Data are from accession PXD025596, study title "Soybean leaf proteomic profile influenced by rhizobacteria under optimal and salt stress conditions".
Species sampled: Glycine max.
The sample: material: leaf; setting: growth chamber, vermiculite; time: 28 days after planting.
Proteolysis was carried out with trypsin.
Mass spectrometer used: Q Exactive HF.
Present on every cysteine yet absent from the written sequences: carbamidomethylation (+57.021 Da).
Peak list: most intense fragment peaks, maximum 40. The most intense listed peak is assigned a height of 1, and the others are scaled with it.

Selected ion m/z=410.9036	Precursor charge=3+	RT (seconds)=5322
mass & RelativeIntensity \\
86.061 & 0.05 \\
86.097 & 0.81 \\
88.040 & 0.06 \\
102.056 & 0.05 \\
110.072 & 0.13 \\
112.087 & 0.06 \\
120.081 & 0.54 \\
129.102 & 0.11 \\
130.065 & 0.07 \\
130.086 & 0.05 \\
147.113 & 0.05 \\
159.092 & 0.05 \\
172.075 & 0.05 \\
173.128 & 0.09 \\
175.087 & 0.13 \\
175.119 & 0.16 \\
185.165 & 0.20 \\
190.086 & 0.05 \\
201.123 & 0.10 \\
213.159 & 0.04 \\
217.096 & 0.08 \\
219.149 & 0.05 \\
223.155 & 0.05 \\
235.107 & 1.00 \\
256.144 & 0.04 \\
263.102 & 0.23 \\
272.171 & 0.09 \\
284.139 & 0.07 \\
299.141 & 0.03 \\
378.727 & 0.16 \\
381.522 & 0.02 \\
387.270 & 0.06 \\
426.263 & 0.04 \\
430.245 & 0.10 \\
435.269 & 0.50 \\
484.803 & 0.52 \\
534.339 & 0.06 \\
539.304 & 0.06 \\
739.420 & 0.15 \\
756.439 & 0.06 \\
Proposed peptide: DFVLSLQRPR
Confidence in the match: high, 99%
Elemental formula: C55H91N17O15; Monoisotopic mass: 1229.6881 Da; Intensity explained: 77%; Cleavages seen: 5 of 9; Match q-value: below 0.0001; Neutral mass: 1229.689 Da; Stretches of unproven order: D1-F2, S5-R8
Annotated peaks: 86.097: imm L/I | 88.040: a1 | 112.087: imm R-NH3 | 120.081: imm F | 173.128: internal LS-CO | 175.119: y1 | 185.165: internal VL-CO | 201.123: internal LS | 213.159: internal VL | 235.107: a2 | 263.102: b2 | 272.171: y2 | 378.727: y6(2+) | 426.263: y7-H2O(2+) | 435.269: y7(2+) | 484.803: y8(2+) | 539.304: y4-NH3 | 739.420: y6-NH3